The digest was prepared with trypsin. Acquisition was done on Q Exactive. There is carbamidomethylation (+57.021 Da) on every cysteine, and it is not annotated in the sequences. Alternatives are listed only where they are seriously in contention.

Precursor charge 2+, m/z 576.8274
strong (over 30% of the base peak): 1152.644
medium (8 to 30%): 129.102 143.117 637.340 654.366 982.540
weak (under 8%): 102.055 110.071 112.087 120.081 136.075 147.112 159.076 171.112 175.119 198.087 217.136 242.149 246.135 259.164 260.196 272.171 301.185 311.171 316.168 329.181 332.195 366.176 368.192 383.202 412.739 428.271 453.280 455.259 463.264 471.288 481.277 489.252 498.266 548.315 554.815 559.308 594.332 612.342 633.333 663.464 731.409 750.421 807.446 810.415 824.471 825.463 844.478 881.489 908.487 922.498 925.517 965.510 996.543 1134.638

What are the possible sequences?
* GLGTGLPERPR	almost certain, 99%

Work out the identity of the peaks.
- Imm-E, 102.06
- Imm-R-NH3, 112.09
- a2, 143.12
- b2, 171.11
- y1, 175.12
- y2, 272.17
- a4, 301.19
- b4-H2O, 311.17
- b4, 329.18
- b5-H2O, 368.19
- internal-PER, 383.20
- y7²⁺, 412.74
- y3, 428.27
- y8²⁺, 463.26
- b6-H2O, 481.28
- y10²⁺, 548.32
- y5-NH3, 637.34
- y5, 654.37
- y6-NH3, 750.42
- y7-NH3, 807.45
- y7, 824.47
- b9, 881.49
- y8-NH3, 908.49
- y8, 925.52
- y9-NH3, 965.51
- y9, 982.54
- precursor, 1152.64

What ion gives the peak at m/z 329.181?
mz=329.181; ion=b4; description=the first 4 residues (GLGT), charge 1+

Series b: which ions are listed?
b2, b4 and b9.

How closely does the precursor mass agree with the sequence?
By calculation the m/z is 576.8278, which means an error of -0.7 ppm.

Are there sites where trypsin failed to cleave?
No.